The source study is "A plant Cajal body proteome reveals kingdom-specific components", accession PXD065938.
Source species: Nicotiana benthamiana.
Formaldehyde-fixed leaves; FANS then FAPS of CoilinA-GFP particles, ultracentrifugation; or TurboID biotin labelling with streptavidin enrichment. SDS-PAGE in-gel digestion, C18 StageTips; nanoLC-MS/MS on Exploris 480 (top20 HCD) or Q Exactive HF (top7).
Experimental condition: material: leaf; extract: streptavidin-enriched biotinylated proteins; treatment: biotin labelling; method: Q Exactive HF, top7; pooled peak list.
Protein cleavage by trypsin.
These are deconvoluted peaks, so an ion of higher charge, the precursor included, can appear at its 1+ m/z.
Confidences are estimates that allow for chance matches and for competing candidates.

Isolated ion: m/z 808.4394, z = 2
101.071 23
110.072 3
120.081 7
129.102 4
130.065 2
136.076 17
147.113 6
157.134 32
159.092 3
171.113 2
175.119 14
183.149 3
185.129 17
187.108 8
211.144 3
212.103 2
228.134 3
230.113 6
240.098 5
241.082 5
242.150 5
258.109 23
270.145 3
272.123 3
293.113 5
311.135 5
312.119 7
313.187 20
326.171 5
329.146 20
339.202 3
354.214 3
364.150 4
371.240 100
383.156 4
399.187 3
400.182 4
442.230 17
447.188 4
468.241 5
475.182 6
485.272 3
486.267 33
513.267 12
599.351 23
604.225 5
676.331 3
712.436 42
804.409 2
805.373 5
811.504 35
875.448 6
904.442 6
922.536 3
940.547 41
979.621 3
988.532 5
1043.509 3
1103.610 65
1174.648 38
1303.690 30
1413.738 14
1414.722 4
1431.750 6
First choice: AIQEAYEVLIDPVR [near certain, 99%]
Formula: C73H118N18O23 | Monoisotopic mass: 1614.8617 Da | Precursor error: +1.6 ppm | Bonds covered: 11 of 13 | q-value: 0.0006 | Neutral mass: 1614.864 Da | Order taken from the database: A1-I2, P12-V13
Annotated peaks: immonium Q (101.07); immonium Y (136.08); a2+ (157.13); y1+ (175.12); b2+ (185.13); int QE-CO (230.11); int QE-H2O (240.10); int IQ (242.15); int QE (258.11); int YE (293.11); int QEA-H2O (311.14); b3+ (313.19); int IDP (326.17); int QEA (329.15); y3-NH3+ (354.21); int EAY (364.15); y3+ (371.24); b4+ (442.23); a5+ (485.27); y4+ (486.27); b5+ (513.27); y5+ (599.35); b6+ (676.33); y6+ (712.44); b7+ (805.37); y7+ (811.50); b8+ (904.44); y8-H2O+ (922.54); y8+ (940.55); y9+ (1103.61); y10+ (1174.65); y11+ (1303.69); y12-H2O+ (1413.74); y12-NH3+ (1414.72); y12+ (1431.75)